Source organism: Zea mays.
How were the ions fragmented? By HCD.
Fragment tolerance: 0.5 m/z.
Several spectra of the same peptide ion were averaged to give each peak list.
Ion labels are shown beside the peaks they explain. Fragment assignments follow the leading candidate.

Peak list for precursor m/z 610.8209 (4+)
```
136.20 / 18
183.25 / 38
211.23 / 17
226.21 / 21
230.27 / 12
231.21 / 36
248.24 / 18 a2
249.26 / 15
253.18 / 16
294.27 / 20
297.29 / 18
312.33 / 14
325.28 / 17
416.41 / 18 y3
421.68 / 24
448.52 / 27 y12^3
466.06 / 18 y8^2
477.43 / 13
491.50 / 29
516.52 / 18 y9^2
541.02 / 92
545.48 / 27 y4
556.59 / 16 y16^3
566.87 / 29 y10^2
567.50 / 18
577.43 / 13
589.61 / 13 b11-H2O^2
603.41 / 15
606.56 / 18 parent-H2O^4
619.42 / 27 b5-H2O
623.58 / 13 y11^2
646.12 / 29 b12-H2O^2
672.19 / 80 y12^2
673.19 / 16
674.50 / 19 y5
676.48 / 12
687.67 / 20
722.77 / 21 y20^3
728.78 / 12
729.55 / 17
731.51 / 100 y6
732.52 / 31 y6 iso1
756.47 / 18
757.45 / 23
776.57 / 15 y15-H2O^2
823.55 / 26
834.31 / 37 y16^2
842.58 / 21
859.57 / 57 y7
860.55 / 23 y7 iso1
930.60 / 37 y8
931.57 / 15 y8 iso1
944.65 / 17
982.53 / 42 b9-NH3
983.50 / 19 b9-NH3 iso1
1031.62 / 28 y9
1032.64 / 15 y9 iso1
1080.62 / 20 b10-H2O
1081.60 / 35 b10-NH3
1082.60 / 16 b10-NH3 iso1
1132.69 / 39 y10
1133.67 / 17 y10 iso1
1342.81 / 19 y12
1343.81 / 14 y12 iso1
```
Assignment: QFFVDHPGAVPITTAQGEELRK
Confidence in the match: almost certain
Molecular formula: C110H170N30O33
Calculated monoisotopic mass: 2439.2547 Da
Order taken from the database: Q1-F2, F3-H6, P7-V10, L20-K22